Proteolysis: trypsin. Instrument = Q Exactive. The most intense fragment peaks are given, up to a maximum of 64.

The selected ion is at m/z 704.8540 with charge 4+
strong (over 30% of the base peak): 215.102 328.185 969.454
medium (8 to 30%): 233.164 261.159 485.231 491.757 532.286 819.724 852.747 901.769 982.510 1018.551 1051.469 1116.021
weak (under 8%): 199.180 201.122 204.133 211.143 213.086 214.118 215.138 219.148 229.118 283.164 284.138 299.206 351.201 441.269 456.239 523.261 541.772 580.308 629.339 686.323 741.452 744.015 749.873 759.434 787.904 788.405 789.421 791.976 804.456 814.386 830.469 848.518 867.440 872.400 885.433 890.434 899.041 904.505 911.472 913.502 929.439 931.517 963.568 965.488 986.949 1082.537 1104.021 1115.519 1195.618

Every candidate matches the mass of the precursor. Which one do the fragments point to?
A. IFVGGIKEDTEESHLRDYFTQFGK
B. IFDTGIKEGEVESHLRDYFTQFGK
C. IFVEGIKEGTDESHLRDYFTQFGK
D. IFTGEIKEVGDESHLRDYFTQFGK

A
Totals of matched b and y ions: 15 for A, 9 for B, 10 for C and 9 for D.

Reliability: 0.99
Interpreted peaks: {"a2": 233.164, "y22+++": 852.747, "b2": 261.159, "y21+++": 819.724, "y23+++": 901.769, "y18++ 13C": 1116.021, "y17++": 1051.469, "y3": 351.201, "y2": 204.133, "y18++": 1115.519, "y18+++": 744.015, "y13++": 814.386, "y16++": 986.949, "internal GIK": 299.206, "y15++": 929.439, "y7": 890.434, "y12++": 749.873, "internal VGG": 214.118, "y5": 580.308}
Further peaks fit a co-eluting peptide: DVLLPWYNAYR, charge 2, m/z 705.36; its peaks: b2 215.102, b3 328.185, b4 441.269, y4 523.261, y5 686.323, y6 872.400, y7 969.454, y8 1082.537, y9 1195.618